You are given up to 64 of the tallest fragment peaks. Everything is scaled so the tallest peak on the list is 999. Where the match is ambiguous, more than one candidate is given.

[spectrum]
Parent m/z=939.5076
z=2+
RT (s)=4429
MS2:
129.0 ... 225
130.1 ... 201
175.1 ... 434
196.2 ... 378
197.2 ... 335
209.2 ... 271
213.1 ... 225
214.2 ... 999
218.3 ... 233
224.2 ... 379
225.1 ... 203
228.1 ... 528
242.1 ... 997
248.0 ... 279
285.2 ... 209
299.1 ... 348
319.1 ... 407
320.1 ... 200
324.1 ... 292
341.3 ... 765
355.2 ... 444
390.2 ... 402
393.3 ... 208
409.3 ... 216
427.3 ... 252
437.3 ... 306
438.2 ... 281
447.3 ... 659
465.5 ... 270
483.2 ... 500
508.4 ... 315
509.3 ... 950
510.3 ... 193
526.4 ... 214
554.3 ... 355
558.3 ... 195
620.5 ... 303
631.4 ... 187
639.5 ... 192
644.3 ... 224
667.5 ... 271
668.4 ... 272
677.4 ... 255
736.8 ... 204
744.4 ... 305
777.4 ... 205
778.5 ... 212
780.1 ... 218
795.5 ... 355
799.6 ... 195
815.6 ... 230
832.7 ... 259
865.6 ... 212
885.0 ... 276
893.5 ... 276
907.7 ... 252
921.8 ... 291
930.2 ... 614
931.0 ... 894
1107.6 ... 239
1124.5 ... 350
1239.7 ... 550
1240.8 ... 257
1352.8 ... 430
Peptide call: QLVNALDETVQLAQHAK - 0.99
Modified residues: none; Theoretical neutral mass: 1877.0007 Da; Error: -0.0 ppm; Cleavages seen: 11 of 16; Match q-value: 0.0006; Protein match: Putative peptidase domain-containing protein (FOXG_11712, A0A0J9WR72); Residues: 92-108
Assignments:
y2	218.3
y3	355.2
y4	483.2
y5	554.3
y6	667.5
y7	795.5
y10	1124.5
y11	1239.7
y11^2	620.5
y12	1352.8
b2	242.1
b3	341.3
b5	526.4
b6	639.5
y1-18	129.0
y7-18	777.4
y10-17	1107.6
b2-18	224.2
b3-17	324.1
b4-18	437.3
b5-17	509.3
a2	214.2
a4	427.3
parent-18^2	930.2
b5-17 13C	510.3
y11 13C	1240.8

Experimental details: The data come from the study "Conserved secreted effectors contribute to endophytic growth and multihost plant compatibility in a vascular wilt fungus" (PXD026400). This sample is of Fusarium oxysporum f. sp. lycopersici 4287 origin. Sample details: strain: 4287; extract: secreted proteins, 3 kDa cutoff concentrate, in-gel trypsin digest. Proteins were subjected to digestion with trypsin. Tandem mass spectra were obtained on LTQ Orbitrap Elite. The fragment scans are low resolution (about ±0.5 m/z).